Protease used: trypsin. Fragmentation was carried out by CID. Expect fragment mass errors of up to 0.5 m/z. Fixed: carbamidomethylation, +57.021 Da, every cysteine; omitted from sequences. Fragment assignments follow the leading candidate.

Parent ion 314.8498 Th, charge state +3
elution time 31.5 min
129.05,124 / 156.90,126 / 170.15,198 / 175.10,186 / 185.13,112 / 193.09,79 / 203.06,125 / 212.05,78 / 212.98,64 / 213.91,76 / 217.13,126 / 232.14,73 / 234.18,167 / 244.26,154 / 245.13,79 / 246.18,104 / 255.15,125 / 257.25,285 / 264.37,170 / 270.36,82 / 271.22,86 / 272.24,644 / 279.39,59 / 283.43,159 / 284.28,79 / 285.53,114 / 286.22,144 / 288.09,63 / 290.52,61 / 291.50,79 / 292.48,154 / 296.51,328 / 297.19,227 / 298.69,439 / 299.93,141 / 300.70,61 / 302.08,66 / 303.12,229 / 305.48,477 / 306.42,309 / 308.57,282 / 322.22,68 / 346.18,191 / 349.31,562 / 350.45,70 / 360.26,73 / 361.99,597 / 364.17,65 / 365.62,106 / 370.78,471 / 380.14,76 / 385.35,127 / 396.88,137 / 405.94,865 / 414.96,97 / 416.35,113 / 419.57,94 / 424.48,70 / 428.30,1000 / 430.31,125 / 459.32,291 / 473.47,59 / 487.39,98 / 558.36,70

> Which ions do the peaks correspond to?
272.24 y2 +PR, 385.35 y3 +I, 257.25 y4^2 +K, 370.78 y6^2 +QV, 428.30 y7^2 +D, 203.06 b2 +SD, 430.31 b4 +QV, 558.36 b5 +K, 255.15 y2-17, 303.12 a3, 175.10 y1 or a2

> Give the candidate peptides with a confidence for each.
SDQVKIPR, confident